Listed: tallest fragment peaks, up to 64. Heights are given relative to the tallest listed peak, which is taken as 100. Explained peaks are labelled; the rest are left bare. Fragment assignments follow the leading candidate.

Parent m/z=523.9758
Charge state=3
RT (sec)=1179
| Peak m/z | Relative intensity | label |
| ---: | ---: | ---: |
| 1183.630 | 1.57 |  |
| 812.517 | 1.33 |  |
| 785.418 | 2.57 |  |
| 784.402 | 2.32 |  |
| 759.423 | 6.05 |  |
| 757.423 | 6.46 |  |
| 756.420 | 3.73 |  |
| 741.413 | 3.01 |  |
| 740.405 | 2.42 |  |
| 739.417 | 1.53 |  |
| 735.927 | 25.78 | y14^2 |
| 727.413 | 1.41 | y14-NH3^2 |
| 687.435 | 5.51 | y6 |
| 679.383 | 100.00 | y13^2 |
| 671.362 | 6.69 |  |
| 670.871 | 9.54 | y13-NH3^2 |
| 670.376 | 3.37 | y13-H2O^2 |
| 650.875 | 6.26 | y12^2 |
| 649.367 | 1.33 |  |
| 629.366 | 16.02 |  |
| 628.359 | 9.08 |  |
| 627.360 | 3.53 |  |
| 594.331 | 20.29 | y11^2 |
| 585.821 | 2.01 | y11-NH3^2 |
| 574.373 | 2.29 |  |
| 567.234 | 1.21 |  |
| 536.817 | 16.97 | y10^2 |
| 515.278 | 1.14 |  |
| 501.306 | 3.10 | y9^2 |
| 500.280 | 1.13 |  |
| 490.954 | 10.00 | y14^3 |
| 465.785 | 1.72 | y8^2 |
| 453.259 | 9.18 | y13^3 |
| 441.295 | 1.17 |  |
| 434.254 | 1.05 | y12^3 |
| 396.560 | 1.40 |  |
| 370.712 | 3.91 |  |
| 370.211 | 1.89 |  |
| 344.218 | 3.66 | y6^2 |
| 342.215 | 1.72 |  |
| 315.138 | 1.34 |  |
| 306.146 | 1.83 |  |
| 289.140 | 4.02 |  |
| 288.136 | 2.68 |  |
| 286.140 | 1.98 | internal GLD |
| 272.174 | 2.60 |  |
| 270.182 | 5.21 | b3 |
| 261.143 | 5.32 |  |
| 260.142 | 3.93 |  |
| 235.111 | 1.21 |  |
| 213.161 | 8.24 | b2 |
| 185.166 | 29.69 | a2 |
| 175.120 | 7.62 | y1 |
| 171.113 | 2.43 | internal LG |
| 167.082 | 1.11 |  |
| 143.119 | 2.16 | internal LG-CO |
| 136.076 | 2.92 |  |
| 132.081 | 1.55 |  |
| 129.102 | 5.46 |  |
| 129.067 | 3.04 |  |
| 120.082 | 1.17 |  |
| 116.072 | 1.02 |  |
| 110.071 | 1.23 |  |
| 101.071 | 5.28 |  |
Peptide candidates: {"VLGLDAAKDSVAVRR": "almost certain, 99%"}
Molecular formula: C67H120N22O21 | Theoretical neutral mass: 1568.8998 Da | Mass error: +3.6 ppm | Intensity explained: 68% | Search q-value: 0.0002 | Precursor neutral mass: 1568.906 Da | Stretches of unproven order: K8-D9, S10-R14

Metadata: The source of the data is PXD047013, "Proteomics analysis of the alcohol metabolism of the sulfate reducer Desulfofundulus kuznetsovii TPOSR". The sample originates from Desulfofundulus sp. TPOSR. Experimental condition: strain: TPOSR (DSM 110707); genome: GCF_011393055.1; material: cells; treatment: lactate (20 mM) as electron donor; time: mid-exponential phase. The protease here was trypsin. Acquisition: HCD on Orbitrap Exploris 480.